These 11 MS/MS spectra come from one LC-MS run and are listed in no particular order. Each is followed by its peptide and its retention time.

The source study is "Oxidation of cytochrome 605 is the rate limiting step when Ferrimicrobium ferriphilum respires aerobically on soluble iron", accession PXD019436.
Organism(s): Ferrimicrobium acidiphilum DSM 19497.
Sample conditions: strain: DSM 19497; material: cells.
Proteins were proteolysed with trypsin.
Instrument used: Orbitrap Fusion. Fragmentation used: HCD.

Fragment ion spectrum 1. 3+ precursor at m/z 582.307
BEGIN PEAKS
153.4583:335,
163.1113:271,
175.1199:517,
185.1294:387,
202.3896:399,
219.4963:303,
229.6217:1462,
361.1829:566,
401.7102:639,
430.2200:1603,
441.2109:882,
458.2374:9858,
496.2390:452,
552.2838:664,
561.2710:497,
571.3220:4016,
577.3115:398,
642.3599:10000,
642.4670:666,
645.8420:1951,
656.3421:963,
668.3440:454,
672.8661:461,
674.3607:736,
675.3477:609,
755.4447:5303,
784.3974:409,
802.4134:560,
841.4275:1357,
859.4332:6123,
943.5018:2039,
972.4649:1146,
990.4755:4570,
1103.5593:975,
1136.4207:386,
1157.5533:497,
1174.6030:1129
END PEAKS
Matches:
* SPFAGTLQGMIALPGER	near certain, 98%
Assignments:
| m/z | ion |
|---|---|
| 175.1199 | y1 |
| 185.1294 | internal IA |
| 229.6217 | y4^2 |
| 361.1829 | y3 |
| 441.2109 | y4-NH3 |
| 458.2374 | y4 |
| 561.2710 | b6 |
| 571.3220 | y5 |
| 642.3599 | y6 |
| 656.3421 | b7-H2O |
| 755.4447 | y7 |
| 784.3974 | b8-H2O |
| 802.4134 | b8 |
| 841.4275 | b9-H2O |
| 859.4332 | b9 |
| 943.5018 | y9 |
| 972.4649 | b10-H2O |
| 990.4755 | b10 |
| 1103.5593 | b11 |
| 1174.6030 | b12 |
Eluted at 42.8 min

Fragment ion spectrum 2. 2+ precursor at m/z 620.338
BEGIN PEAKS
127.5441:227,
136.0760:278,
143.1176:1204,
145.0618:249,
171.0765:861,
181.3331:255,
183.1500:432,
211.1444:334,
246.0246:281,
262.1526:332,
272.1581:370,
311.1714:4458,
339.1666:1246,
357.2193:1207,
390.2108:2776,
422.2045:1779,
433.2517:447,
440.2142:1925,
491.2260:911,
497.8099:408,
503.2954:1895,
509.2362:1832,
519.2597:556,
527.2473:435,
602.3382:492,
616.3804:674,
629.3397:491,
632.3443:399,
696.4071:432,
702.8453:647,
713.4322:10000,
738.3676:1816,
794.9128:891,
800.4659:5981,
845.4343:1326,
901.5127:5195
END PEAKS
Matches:
* (-17.03)-QGGITSPIIGASR	near certain, 99%
Assignments:
| m/z | ion |
|---|---|
| 183.1500 | internal PI-CO |
| 211.1444 | internal PI |
| 262.1526 | y2 |
| 311.1714 | a4 |
| 339.1666 | b4 |
| 357.2193 | y7^2 |
| 390.2108 | y4 |
| 422.2045 | b5-H2O |
| 440.2142 | b5 |
| 503.2954 | y5 |
| 509.2362 | b6-H2O |
| 527.2473 | b6 |
| 616.3804 | y6 |
| 696.4071 | y7-NH3 |
| 713.4322 | y7 |
| 800.4659 | y8 |
| 901.5127 | y9 |
Eluted at 33.7 min

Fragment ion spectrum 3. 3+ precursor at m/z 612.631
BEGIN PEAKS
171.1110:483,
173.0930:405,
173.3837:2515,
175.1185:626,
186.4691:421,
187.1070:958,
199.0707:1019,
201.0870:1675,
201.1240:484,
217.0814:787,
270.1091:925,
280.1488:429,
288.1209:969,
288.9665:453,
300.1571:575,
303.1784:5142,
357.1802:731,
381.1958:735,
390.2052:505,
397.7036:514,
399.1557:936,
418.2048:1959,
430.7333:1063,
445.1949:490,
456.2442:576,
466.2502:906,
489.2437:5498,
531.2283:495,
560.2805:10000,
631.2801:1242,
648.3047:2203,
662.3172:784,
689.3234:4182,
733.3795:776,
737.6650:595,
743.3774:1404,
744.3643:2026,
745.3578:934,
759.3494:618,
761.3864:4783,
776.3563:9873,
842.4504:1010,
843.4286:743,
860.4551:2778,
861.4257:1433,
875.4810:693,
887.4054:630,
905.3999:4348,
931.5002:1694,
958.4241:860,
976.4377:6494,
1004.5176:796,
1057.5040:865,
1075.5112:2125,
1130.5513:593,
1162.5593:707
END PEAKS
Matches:
* VSAFNELVAESEAADQR	near certain, 99%
Assignments:
| m/z | ion |
|---|---|
| 173.0930 | internal AE-CO |
| 175.1185 | y1 |
| 187.1070 | b2 |
| 199.0707 | internal ES-H2O |
| 201.0870 | internal AE |
| 217.0814 | internal ES |
| 270.1091 | internal AES-H2O |
| 288.1209 | internal AES |
| 300.1571 | internal VAE |
| 303.1784 | y2 |
| 357.1802 | internal NEL |
| 418.2048 | y3 |
| 456.2442 | internal NELV |
| 489.2437 | y4 |
| 560.2805 | y5 |
| 631.2801 | b6-NH3 |
| 648.3047 | b6 |
| 689.3234 | y6 |
| 743.3774 | b7-H2O |
| 744.3643 | b7-NH3 |
| 761.3864 | b7 |
| 776.3563 | y7 |
| 842.4504 | b8-H2O |
| 843.4286 | b8-NH3 |
| 860.4551 | b8 |
| 905.3999 | y8 |
| 931.5002 | b9 |
| 958.4241 | y9-H2O |
| 976.4377 | y9 |
| 1057.5040 | y10-H2O |
| 1075.5112 | y10 |
| 1130.5513 | b11-NH3 |
Eluted at 36.3 min

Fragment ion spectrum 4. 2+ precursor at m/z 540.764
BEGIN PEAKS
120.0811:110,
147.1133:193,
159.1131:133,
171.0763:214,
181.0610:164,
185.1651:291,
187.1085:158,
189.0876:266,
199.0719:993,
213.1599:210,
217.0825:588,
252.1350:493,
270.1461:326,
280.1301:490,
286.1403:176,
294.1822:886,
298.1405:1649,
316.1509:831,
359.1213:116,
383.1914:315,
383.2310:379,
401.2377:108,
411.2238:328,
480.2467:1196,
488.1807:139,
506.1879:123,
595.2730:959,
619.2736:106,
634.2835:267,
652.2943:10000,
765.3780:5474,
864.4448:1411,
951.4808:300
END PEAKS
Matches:
* ESVLGDGEFK	near certain, 99%
Assignments:
| m/z | ion |
|---|---|
| 120.0811 | immonium F |
| 147.1133 | y1 |
| 159.1131 | internal SV-CO |
| 185.1651 | internal VL-CO |
| 187.1085 | internal SV |
| 189.0876 | a2 |
| 199.0719 | b2-H2O |
| 213.1599 | internal VL |
| 217.0825 | b2 |
| 286.1403 | internal LGD |
| 294.1822 | y2 |
| 298.1405 | y5^2 |
| 316.1509 | b3 |
| 359.1213 | internal GDGE |
| 383.1914 | y7^2 |
| 411.2238 | b4-H2O |
| 480.2467 | y4 |
| 595.2730 | y5 |
| 634.2835 | y6-H2O |
| 652.2943 | y6 |
| 765.3780 | y7 |
| 864.4448 | y8 |
| 951.4808 | y9 |
Eluted at 29.8 min

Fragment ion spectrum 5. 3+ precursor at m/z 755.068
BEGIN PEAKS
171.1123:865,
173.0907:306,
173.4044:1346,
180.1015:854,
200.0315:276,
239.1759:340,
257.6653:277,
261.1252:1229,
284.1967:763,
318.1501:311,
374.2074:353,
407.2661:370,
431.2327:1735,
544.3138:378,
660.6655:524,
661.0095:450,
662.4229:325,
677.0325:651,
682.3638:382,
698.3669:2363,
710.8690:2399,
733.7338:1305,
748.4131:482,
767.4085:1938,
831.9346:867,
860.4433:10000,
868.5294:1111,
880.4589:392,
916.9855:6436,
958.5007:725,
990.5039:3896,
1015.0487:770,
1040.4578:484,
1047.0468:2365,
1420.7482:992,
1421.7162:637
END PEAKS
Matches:
* AVLM(+15.99)IGEIGGEEEEKAALFIK	near certain, 99%
Assignments:
| m/z | ion |
|---|---|
| 171.1123 | b2 |
| 261.1252 | internal LM(+15.99) |
| 284.1967 | b3 |
| 318.1501 | internal M(+15.99)IG |
| 407.2661 | y3 |
| 431.2327 | b4 |
| 544.3138 | b5 |
| 662.4229 | y6 |
| 682.3638 | y12^2 |
| 698.3669 | y19^3 |
| 710.8690 | y13^2 |
| 733.7338 | prec-CH4SO^3 |
| 767.4085 | y14^2 |
| 831.9346 | y15^2 |
| 860.4433 | y16^2 |
| 916.9855 | y17^2 |
| 958.5007 | y18-CH4SO^2 |
| 990.5039 | y18^2 |
| 1015.0487 | y19-CH4SO^2 |
| 1047.0468 | y19^2 |
Eluted at 37.6 min

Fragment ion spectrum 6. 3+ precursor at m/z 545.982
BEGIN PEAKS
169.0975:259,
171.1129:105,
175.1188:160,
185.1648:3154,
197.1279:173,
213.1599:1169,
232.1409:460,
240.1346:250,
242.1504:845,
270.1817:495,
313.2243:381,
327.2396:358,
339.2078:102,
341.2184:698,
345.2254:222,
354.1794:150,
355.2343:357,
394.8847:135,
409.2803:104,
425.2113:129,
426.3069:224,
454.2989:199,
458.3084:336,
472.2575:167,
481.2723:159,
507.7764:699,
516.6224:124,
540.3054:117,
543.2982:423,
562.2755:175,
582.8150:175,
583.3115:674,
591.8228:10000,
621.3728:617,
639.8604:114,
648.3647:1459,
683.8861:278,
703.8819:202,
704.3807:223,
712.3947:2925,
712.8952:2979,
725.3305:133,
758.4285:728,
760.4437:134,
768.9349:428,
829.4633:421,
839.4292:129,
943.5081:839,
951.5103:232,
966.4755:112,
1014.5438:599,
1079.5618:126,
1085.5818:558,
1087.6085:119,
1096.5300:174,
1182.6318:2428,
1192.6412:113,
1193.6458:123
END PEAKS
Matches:
* VLGALPAANAHYLIGR	near certain, 99%
Assignments:
| m/z | ion |
|---|---|
| 169.0975 | internal PA |
| 171.1129 | internal LG |
| 175.1188 | y1 |
| 185.1648 | a2 |
| 213.1599 | b2 |
| 232.1409 | y2 |
| 240.1346 | internal PAA |
| 242.1504 | internal LGA |
| 270.1817 | b3 |
| 313.2243 | a4 |
| 341.2184 | b4 |
| 345.2254 | y3 |
| 354.1794 | internal PAAN |
| 355.2343 | internal LGAL |
| 425.2113 | internal PAANA |
| 426.3069 | a5 |
| 454.2989 | b5 |
| 458.3084 | y4 |
| 472.2575 | y8^2 |
| 507.7764 | y9^2 |
| 540.3054 | prec-NH3^3 |
| 543.2982 | y10^2 |
| 562.2755 | internal PAANAH |
| 583.3115 | y11-NH3^2 |
| 591.8228 | y11^2 |
| 621.3728 | y5 |
| 639.8604 | y12-NH3^2 |
| 648.3647 | y12^2 |
| 683.8861 | y13^2 |
| 703.8819 | y14-NH3^2 |
| 704.3807 | y14-NH3^2 13C |
| 712.3947 | y14^2 |
| 712.8952 | y14^2 13C |
| 758.4285 | y6 |
| 768.9349 | y15^2 |
| 829.4633 | y7 |
| 943.5081 | y8 |
| 1014.5438 | y9 |
| 1085.5818 | y10 |
| 1182.6318 | y11 |
Eluted at 34.3 min

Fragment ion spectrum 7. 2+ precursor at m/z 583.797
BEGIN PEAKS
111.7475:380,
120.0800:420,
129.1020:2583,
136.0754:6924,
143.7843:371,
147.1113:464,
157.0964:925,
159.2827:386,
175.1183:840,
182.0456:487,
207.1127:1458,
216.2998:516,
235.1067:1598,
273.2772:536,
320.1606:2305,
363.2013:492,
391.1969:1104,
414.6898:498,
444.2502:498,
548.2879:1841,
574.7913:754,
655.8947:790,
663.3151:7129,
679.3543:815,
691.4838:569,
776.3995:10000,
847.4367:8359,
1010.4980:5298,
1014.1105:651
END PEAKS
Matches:
* GVYAIDEMLR	near certain, 99%
Assignments:
| m/z | ion |
|---|---|
| 129.1020 | a2 |
| 136.0754 | immonium Y |
| 157.0964 | b2 |
| 175.1183 | y1 |
| 207.1127 | internal YA-CO |
| 235.1067 | internal YA |
| 320.1606 | b3 |
| 363.2013 | a4 |
| 391.1969 | b4 |
| 548.2879 | y4 |
| 574.7913 | prec-H2O^2 |
| 663.3151 | y5 |
| 776.3995 | y6 |
| 847.4367 | y7 |
| 1010.4980 | y8 |
Eluted at 34.7 min

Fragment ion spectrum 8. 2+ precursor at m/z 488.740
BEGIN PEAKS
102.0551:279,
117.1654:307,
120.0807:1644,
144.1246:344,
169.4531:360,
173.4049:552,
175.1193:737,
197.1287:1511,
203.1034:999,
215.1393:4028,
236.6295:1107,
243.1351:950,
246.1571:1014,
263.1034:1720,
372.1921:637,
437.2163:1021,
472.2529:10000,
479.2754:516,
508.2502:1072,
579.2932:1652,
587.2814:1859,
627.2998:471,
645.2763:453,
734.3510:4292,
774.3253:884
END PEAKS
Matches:
* EIFDPEAR	near certain, 99%
Assignments:
| m/z | ion |
|---|---|
| 102.0551 | a1 |
| 120.0807 | immonium F |
| 175.1193 | y1 |
| 215.1393 | a2 |
| 236.6295 | y4^2 |
| 243.1351 | b2 |
| 246.1571 | y2 |
| 263.1034 | internal FD |
| 372.1921 | b3-H2O |
| 472.2529 | y4 |
| 587.2814 | y5 |
| 734.3510 | y6 |
Eluted at 31.5 min

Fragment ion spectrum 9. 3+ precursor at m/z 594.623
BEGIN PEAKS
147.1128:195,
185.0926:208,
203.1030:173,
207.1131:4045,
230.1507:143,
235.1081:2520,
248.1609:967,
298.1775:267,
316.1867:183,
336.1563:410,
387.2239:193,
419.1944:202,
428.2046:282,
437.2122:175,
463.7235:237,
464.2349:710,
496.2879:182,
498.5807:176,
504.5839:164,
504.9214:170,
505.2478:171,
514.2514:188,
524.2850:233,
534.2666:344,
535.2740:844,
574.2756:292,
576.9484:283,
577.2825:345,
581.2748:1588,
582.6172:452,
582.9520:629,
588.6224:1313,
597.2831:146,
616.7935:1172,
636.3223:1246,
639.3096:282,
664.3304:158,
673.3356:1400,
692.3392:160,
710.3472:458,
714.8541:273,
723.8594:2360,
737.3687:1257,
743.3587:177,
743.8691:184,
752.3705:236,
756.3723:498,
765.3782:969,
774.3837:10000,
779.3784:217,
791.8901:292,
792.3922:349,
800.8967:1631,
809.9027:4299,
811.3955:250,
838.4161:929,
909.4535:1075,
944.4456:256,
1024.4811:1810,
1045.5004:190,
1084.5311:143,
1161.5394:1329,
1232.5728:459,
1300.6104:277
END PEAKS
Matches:
* YATTLAHDATTTASETK	near certain, 99%
Assignments:
| m/z | ion |
|---|---|
| 147.1128 | y1 |
| 185.0926 | internal TT-H2O |
| 203.1030 | internal TT |
| 207.1131 | a2 |
| 230.1507 | y2-H2O |
| 235.1081 | b2 |
| 248.1609 | y2 |
| 298.1775 | internal TTL-H2O |
| 316.1867 | internal TTL |
| 336.1563 | b3 |
| 387.2239 | internal ATTL |
| 419.1944 | b4-H2O |
| 428.2046 | b8-H2O^2 |
| 437.2122 | b8^2 |
| 463.7235 | b9-H2O^2 |
| 464.2349 | y4 |
| 514.2514 | b10-H2O^2 |
| 535.2740 | y5 |
| 581.2748 | y11^2 |
| 588.6224 | prec-H2O^3 |
| 616.7935 | y12^2 |
| 636.3223 | y6 |
| 664.3304 | y13-H2O^2 |
| 673.3356 | y13^2 |
| 714.8541 | y14-H2O^2 |
| 723.8594 | y14^2 |
| 737.3687 | y7 |
| 765.3782 | y15-H2O^2 |
| 774.3837 | y15^2 |
| 800.8967 | y16-H2O^2 |
| 809.9027 | y16^2 |
| 838.4161 | y8 |
| 909.4535 | y9 |
| 944.4456 | b9 |
| 1024.4811 | y10 |
| 1045.5004 | b10 |
| 1161.5394 | y11 |
| 1232.5728 | y12 |
| 1300.6104 | b13-H2O |
Eluted at 22.2 min

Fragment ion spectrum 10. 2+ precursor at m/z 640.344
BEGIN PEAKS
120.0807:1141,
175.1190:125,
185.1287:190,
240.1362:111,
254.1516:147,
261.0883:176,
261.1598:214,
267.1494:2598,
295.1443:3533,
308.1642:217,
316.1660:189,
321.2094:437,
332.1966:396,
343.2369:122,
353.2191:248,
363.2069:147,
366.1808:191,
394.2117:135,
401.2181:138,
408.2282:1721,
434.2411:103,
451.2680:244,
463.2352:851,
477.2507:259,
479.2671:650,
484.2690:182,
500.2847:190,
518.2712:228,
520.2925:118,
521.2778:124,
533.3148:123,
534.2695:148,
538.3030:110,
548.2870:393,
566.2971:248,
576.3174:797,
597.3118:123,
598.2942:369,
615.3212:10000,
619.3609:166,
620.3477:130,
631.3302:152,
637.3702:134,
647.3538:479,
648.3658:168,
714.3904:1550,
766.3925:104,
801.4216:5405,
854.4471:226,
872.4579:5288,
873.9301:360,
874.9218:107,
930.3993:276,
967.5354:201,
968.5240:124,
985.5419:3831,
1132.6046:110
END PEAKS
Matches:
* FFLASVPSQQR	near certain, 99%
Assignments:
| m/z | ion |
|---|---|
| 120.0807 | immonium F |
| 175.1190 | y1 |
| 185.1287 | internal LA |
| 261.1598 | internal FL |
| 267.1494 | a2 |
| 295.1443 | b2 |
| 308.1642 | y5^2 |
| 332.1966 | internal FLA |
| 401.2181 | y7^2 |
| 408.2282 | b3 |
| 451.2680 | a4 |
| 479.2671 | b4 |
| 484.2690 | y9-H2O^2 |
| 518.2712 | y4 |
| 538.3030 | a5 |
| 548.2870 | b5-H2O |
| 566.2971 | b5 |
| 597.3118 | y5-H2O |
| 598.2942 | y5-NH3 |
| 615.3212 | y5 |
| 647.3538 | b6-H2O |
| 714.3904 | y6 |
| 801.4216 | y7 |
| 854.4471 | y8-H2O |
| 872.4579 | y8 |
| 967.5354 | y9-H2O |
| 968.5240 | y9-NH3 |
| 985.5419 | y9 |
| 1132.6046 | y10 |
Eluted at 33.3 min

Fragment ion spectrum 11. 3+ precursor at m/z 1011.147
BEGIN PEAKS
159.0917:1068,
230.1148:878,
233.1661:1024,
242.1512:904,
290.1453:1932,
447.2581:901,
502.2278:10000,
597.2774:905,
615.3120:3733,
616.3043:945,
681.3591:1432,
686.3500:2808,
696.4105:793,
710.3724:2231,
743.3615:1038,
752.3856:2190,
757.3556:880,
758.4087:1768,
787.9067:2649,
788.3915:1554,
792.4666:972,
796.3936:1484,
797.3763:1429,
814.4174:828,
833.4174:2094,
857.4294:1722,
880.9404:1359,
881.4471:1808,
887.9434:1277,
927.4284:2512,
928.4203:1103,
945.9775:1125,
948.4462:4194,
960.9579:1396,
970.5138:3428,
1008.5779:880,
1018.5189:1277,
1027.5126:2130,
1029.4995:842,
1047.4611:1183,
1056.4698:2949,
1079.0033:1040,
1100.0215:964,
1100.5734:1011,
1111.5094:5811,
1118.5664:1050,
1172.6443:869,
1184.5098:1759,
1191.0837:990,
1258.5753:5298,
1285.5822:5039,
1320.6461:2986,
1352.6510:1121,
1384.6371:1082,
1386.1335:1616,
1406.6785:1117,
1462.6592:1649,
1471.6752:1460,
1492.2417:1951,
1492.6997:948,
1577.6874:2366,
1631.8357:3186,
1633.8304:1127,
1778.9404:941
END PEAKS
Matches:
* LFPGAHYAIGPTTQDGFFYDFALPDDR	near certain, 99%
Assignments:
| m/z | ion |
|---|---|
| 230.1148 | internal TQ |
| 233.1661 | a2 |
| 290.1453 | y2 |
| 502.2278 | y4 |
| 597.2774 | internal PGAHYA |
| 615.3120 | y5 |
| 686.3500 | y6 |
| 833.4174 | y7 |
| 857.4294 | b8 |
| 948.4462 | y8 |
| 960.9579 | b18^2 |
| 970.5138 | b9 |
| 1079.0033 | y19-H2O^2 |
| 1100.0215 | b20^2 |
| 1111.5094 | y9 |
| 1258.5753 | y10 |
| 1386.1335 | y25^2 |
| 1462.6592 | y12 |
| 1577.6874 | y13 |
Probably mixed in: GLALNLNLQYANGNTSVTQEMDAYASAAK [z=3] - b3 242.1512, y5 447.2581, y7 681.3591, y9 927.4284, y10 1056.4698, y12 1285.5822, y13 1384.6371, y14 1471.6752
Eluted at 45.7 min